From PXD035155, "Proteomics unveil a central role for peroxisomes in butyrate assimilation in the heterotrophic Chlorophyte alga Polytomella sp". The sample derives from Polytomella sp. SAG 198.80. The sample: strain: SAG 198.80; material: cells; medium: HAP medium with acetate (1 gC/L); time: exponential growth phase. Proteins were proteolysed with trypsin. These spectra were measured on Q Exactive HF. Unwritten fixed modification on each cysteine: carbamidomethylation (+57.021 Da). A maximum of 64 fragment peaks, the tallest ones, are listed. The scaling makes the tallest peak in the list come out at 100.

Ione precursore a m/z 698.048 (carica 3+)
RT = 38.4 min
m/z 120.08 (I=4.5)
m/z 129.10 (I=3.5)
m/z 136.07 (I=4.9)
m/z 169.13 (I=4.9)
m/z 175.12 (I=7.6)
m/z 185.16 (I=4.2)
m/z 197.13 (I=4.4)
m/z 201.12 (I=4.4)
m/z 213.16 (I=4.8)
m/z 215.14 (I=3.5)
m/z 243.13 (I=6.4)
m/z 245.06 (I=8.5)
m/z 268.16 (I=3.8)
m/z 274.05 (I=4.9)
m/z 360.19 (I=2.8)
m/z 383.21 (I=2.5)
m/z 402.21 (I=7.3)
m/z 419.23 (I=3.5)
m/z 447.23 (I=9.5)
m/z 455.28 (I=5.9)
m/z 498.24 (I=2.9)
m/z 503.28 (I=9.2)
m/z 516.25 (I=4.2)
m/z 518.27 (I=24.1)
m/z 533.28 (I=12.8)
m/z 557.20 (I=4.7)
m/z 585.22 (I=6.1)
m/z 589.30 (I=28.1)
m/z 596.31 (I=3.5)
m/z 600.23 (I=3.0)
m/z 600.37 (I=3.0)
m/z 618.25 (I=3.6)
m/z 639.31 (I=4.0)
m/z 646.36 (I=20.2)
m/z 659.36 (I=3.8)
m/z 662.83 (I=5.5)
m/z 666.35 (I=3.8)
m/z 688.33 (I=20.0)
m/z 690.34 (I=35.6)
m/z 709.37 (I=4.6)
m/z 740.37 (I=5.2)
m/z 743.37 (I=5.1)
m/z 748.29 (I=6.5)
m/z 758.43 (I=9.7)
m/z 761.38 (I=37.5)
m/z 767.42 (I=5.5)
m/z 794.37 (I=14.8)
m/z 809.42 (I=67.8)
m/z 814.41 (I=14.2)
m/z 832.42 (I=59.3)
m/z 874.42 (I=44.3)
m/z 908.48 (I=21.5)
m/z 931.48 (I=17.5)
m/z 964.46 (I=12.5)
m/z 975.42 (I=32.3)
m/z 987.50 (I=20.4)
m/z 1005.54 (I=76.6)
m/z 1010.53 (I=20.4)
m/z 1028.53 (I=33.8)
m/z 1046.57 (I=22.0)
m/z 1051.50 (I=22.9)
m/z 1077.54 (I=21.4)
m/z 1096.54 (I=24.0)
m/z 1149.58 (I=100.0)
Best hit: VLLEGPTGPLSPVAATAAASNR
Match confidence: confident, 99%
Modifications: none; Elemental formula: C91H154N26O30; Monoisotopic mass: 2091.1324 Da; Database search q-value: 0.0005; Measured neutral mass: 2091.122 Da; Residues whose order the peaks leave open: V1-L2, L3-E4, G5-G8, P9-S11, P12-V13, A19-N21
Explained peaks: 175.12 (y1) | 185.16 (a2) | 213.16 (b2) | 268.16 (internal GPL) | 447.23 (y4) | 455.28 (b4) | 518.27 (y5) | 589.30 (y6) | 690.34 (y7) | 743.37 (y8-18) | 761.38 (y8) | 767.42 (b8) | 814.41 (y9-18) | 832.42 (y9) | 931.48 (y20-18^2) | 1010.53 (y11-18) | 1028.53 (y11) | 1046.57 (b11-18)